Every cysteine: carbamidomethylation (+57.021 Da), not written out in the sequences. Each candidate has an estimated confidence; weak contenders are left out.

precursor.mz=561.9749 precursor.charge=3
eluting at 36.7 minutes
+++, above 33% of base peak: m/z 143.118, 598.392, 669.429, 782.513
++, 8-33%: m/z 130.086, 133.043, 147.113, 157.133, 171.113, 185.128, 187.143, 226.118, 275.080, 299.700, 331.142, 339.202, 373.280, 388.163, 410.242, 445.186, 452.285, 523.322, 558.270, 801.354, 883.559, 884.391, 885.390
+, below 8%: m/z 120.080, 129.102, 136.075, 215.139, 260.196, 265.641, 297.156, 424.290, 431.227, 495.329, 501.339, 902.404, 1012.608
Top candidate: AVCNINETIAPQLIK, confident
Formula: C73H126N20O23S | Error: +0.2 ppm | Matched intensity: 93% | Cleavages seen: 13 of 14 | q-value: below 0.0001
Fragment matches: 129.102 y(1)-H2O; 130.086 y(1)-NH3; 133.043 imm C(cam); 143.118 a(2); 147.113 y(1); 157.133 int(IA-CO); 171.113 b(2); 185.128 int(IA); 187.143 y(3)(2+); 215.139 int(TI); 226.118 int(PQ); 260.196 y(2); 275.080 int(CN); 297.156 int(APQ); 299.700 y(5)(2+); 331.142 b(3); 339.202 int(PQL); 373.280 y(3); 388.163 int(CNI); 410.242 int(IAPQ); 445.186 b(4); 452.285 int(PQLI); 501.339 y(4); 558.270 b(5); 598.392 y(5); 669.429 y(6); 782.513 y(7); 801.354 b(7); 883.559 y(8); 884.391 b(8)-H2O; 885.390 b(8)-H2O iso1; 902.404 b(8); 1012.608 y(9)

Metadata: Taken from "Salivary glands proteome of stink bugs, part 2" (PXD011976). The sample material stems from Nezara viridula. Experimental condition: material: salivary glands; sex and stage: mature female; extract: soluble protein extract, trypsin digest. Protease for the digest: trypsin. The instrument used was Q Exactive Plus.